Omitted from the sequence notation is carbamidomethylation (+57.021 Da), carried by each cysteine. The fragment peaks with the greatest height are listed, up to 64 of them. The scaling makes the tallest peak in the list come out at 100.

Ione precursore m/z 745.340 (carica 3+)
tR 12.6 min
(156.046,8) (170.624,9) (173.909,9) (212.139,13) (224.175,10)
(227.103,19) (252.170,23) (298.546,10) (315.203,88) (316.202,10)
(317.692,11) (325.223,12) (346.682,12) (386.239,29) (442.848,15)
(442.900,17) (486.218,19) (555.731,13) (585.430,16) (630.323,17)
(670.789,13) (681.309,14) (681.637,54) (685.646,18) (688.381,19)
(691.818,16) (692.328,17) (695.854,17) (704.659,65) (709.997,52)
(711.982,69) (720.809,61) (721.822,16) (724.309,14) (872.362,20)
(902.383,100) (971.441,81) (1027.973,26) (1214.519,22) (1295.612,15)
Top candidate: [Acetyl]-M[Oxidation]KLPEHPEGGEPEDDEAPAK
Match probability: 90%
Mods: acetylation on the N-terminus and oxidation on M1 | Elemental formula: C94H144N24O37S | Intensity explained: 37% | Protein: Cell growth-regulating nucleolar protein (LYAR, Q9NX58) | Protein positions: 287-306 | Neutral mass: 2232.998 Da
Peak annotations:
315.203	y3
386.239	y4
486.218	y9^2
720.809	y14^2
902.383	y17^2
971.441	y9
1214.519	y12

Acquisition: Material from Homo sapiens was analysed. Conditions of this sample: run type: fraction series; strain: MHCC97H; material: cells; health: hepatocellular carcinoma; method: Q Exactive, data-dependent LC-MS/MS; fraction: fraction 13. MS2 fragmentation method: HCD.